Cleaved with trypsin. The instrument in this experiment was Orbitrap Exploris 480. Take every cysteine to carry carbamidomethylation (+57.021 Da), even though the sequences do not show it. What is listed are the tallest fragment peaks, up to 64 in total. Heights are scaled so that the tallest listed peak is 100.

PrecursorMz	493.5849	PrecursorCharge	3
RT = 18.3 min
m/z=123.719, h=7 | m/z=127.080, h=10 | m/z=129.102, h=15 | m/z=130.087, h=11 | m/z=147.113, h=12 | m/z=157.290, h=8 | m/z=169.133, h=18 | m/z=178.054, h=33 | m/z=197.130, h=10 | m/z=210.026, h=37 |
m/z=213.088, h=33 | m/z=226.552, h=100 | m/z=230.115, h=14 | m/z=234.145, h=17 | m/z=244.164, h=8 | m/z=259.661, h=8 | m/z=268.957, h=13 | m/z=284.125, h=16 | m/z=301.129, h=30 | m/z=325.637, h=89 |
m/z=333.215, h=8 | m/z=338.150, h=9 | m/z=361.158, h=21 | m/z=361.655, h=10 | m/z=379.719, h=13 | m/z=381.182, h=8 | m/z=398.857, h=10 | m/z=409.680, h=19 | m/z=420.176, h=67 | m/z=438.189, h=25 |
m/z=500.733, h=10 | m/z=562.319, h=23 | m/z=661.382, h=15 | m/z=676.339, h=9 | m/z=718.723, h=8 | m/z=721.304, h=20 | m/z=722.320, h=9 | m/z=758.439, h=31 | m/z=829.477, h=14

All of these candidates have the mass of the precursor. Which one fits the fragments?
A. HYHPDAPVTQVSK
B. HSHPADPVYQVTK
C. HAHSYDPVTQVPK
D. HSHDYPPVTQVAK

A: HYHPDAPVTQVSK. b and y ions matched to peaks: 14 for A, 1 for B, 2 for C and 1 for D.

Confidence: high
Assigned peaks: y1 = 147.113; y2 = 234.145; y3 = 333.215; y5 = 562.319; y6 = 661.382; y7 = 758.439; y7^2+ = 379.719; y8 = 829.477; b2 = 301.129; b3 = 438.189; b5^2+ = 325.637; b6 = 721.304; b6^2+ = 361.158; b7^2+ = 409.680; y1-H2O = 129.102; y1-NH3 = 130.087; b3-H2O = 420.176; b9-H2O^2+ = 500.733; internal PV-CO = 169.133; internal PV = 197.130; internal PD = 213.088; internal TQ = 230.115; internal PDA = 284.125